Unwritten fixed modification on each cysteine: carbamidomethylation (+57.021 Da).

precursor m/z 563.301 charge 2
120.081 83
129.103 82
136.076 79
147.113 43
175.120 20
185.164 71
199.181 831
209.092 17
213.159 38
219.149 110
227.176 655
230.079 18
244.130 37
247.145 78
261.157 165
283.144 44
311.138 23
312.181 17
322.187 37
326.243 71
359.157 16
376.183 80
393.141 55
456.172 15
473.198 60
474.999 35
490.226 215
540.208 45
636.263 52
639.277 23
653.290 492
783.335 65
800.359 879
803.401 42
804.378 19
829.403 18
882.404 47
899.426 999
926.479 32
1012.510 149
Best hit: LLVFYNDNK - almost certain
PTMs: none | Share of listed intensity explained: 95% | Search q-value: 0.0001 | Neutral mass: 1124.587 Da
Fragment assignments:
120.081 83 [immonium F]
129.103 82 [y1-H2O+]
136.076 79 [immonium Y]
147.113 43 [y1+]
175.120 20 [n/a]
185.164 71 [internal LV-CO]
199.181 831 [a2+]
209.092 17 [n/a]
213.159 38 [internal LV]
219.149 110 [internal VF-CO]
227.176 655 [b2+]
230.079 18 [internal ND]
244.130 37 [y2-NH3+]
247.145 78 [internal VF]
261.157 165 [y2+]
283.144 44 [internal FY-CO]
311.138 23 [internal FY]
312.181 17 [n/a]
322.187 37 [n/a]
326.243 71 [b3+]
359.157 16 [y3-NH3+]
376.183 80 [y3+]
393.141 55 [internal YND]
456.172 15 [n/a]
473.198 60 [y4-NH3+]
474.999 35 [n/a]
490.226 215 [y4+]
540.208 45 [internal FYND]
636.263 52 [y5-NH3+]
639.277 23 [n/a]
653.290 492 [y5+]
783.335 65 [y6-NH3+]
800.359 879 [y6+]
803.401 42 [n/a]
804.378 19 [n/a]
829.403 18 [n/a]
882.404 47 [y7-NH3+]
899.426 999 [y7+]
926.479 32 [n/a]
1012.510 149 [y8+]

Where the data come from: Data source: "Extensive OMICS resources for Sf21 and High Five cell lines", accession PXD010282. Species in the dataset: Spodoptera frugiperda and Trichoplusia ni. Recorded for this sample: strain: High Five; material: cells; extract: tryptic peptides, high pH reversed-phase prefractionated; method: MaxQuant Andromeda peak list, HCD FTMS. Protease used: trypsin. Multiply charged fragments may be listed at their singly charged m/z, since the data were charge-deconvoluted.